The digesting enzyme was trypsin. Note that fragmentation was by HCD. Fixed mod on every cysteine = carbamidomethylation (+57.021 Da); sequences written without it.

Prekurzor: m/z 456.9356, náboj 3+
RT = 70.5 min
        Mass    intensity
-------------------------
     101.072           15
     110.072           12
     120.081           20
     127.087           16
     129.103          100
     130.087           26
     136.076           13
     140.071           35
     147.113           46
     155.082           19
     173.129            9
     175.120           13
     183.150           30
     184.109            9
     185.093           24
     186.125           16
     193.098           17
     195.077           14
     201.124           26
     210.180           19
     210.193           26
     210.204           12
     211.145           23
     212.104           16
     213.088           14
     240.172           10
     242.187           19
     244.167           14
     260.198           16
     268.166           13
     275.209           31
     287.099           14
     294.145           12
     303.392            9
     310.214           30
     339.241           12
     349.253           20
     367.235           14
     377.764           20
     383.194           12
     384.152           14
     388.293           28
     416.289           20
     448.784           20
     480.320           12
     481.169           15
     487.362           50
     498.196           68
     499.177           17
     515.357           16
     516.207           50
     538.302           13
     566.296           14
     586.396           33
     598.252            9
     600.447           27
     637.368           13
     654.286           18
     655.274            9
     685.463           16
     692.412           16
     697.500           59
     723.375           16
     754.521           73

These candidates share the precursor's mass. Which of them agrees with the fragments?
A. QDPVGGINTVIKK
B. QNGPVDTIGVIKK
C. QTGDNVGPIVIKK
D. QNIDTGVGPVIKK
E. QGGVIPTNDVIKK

QTGDNVGPIVIKK (C). Count the b and y ions that match: 4 for A, 4 for B, 10 for C, 4 for D and 4 for E.

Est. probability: 99%
Matched peaks: 101.072 [a1+], 127.087 [internal GP-CO], 129.103 [y1-H2O+], 130.087 [y1-NH3+], 147.113 [y1+], 155.082 [internal GP], 183.150 [internal PI-CO], 211.145 [internal PI], 212.104 [b2-H2O+], 213.088 [b2-NH3+], 242.187 [internal IK], 268.166 [internal GPI], 275.209 [y2+], 287.099 [internal GDN], 310.214 [internal PIV], 349.253 [y6++], 367.235 [internal VGPI], 377.764 [y7++], 384.152 [b4-H2O+], 388.293 [y3+], 487.362 [y4+], 498.196 [b5-H2O+], 499.177 [b5-NH3+], 516.207 [b5+], 598.252 [b6-NH3+], 600.447 [y5+], 654.286 [b7-H2O+], 655.274 [b7-NH3+], 697.500 [y6+], 754.521 [y7+]